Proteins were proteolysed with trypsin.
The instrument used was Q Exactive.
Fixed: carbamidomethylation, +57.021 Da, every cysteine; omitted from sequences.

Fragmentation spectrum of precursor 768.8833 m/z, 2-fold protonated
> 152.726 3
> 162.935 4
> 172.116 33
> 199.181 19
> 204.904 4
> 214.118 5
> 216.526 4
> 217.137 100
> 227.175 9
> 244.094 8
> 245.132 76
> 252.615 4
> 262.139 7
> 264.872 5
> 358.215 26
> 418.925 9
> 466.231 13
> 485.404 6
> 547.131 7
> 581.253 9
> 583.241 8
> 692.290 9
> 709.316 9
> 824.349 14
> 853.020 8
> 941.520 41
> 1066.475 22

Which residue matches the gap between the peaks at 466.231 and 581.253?
The separation is 115.022, consistent with aspartate (D) at residue mass 115.027.

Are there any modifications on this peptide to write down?
Nope.

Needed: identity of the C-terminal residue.
Lysine, K.

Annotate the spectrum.
199.181 int(II-CO), 217.137 a2, 227.175 int(II), 244.094 int(DQ), 245.132 b2, 262.139 y2, 358.215 b3, 466.231 y4, 581.253 y5, 692.290 y6-NH3, 709.316 y6, 824.349 y7, 1066.475 y9

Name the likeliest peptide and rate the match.
* MIIIIEDQDGFDK (confident)